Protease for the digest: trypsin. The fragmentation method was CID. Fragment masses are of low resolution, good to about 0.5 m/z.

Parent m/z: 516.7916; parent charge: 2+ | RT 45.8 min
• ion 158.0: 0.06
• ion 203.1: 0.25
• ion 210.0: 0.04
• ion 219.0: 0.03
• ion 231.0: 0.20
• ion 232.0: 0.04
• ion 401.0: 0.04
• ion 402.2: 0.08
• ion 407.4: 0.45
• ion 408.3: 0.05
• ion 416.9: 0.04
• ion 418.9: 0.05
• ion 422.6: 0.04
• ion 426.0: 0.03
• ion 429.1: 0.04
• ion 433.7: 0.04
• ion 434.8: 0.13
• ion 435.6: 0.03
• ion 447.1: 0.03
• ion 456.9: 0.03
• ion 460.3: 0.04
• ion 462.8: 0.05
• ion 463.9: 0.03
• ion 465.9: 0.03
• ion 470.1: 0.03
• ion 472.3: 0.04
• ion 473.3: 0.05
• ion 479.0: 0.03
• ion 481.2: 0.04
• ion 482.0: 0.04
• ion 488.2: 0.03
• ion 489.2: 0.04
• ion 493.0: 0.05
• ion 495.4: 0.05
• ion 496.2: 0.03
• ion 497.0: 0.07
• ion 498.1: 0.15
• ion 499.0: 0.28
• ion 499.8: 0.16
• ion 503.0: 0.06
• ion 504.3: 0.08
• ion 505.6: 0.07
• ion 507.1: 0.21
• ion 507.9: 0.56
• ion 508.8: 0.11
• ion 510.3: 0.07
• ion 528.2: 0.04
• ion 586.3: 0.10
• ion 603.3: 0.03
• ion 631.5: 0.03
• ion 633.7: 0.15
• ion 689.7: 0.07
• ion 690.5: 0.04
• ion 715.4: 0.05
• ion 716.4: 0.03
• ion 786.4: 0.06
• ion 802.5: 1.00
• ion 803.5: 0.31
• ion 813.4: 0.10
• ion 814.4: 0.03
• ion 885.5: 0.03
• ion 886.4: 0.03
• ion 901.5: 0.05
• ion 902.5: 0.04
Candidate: MVSEAIAALK
Match confidence: confident
Competing matches: none
PTMs: none | Formula: C45H81N11O14S | Calculated mass: 1031.5685 Da | Error: +0.1 ppm | Matched intensity: 43% | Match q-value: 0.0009 | Precursor neutral mass: 1031.569 Da | Stretches of unproven order: A5-I6, A7-L9
Interpreted peaks:
402.2 y4
586.3 y6
715.4 y7
802.5 y8
901.5 y9
231.0 b2
447.1 b4
886.4 b9
429.1 b4-H2O
203.1 a2
507.9 precursor-H2O^2
803.5 y8+i
902.5 y9+i